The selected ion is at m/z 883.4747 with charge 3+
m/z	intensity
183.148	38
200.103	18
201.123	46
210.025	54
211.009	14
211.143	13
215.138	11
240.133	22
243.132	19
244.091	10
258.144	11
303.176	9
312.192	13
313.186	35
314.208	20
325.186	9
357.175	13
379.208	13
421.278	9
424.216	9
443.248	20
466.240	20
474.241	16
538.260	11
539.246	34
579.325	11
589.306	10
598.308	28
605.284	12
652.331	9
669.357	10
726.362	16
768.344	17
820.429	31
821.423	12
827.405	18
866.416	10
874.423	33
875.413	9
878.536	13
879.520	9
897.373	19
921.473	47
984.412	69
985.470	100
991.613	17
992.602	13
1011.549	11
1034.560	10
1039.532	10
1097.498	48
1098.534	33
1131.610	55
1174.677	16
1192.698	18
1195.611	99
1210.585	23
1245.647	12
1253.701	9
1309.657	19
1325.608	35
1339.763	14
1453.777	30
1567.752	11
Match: SLIEKPPILGGSFNPITGTM[+15.9949]LSGFR
P(correct): 99%
Also possible: none
Chemical formula: C120H194N30O35S | Calculated mass: 2647.4044 Da | Error: -0.8 ppm | Bond coverage: 15 of 24 | From protein: Mediator of RNA polymerase II transcription subunit 19 (Med19, Q8C1S0) | Position in protein: 129-153 | Taxon: Mus musculus | Precursor neutral mass: 2647.402 Da | Stretches of unproven order: S1-L2, P6-I8, G10-S12, P15-I16, T17-G18, G23-R25
Ions assigned: 985.470: y9+, 1195.611: y11+, 1131.610: y11-CH4SO+, 921.473: y9-CH4SO+, 201.123: b2+, 183.148: int. PI-CO, 820.429: y8-CH4SO+, 1453.777: b14+, 598.308: y11++, 240.133: int. EK-H2O, 314.208: b3+, 443.248: b4+, 466.240: y4+, 243.132: int. IE, 1309.657: y12+, 827.405: y7+, 1192.698: b12+, 991.613: b9+, 726.362: y6+, 1174.677: b12-H2O+, 1339.763: b13+, 211.143: int. PI, 379.208: y3+, 312.192: int. PIT, 992.602: b9+ M+1, 878.536: b8+, 821.423: y8-CH4SO+ M+1, 1245.647: y12-CH4SO+, 258.144: int. EK, 215.138: int. IT, 579.325: y5+, 1034.560: y10-CH4SO+, 589.306: y11-H2O++, 1039.532: y20++, 866.416: y8-H2O+, 421.278: int. PPIL, 325.186: int. NPI

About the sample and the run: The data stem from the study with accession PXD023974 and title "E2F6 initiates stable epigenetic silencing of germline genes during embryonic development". organism=Mus musculus. The sample: strain: E14TG2a embryonic stem cells; material: nuclear extract; genotype: control (no tagged E2F6); treatment: anti-HA immunoprecipitation. What were the spectra measured on? Q Exactive Plus.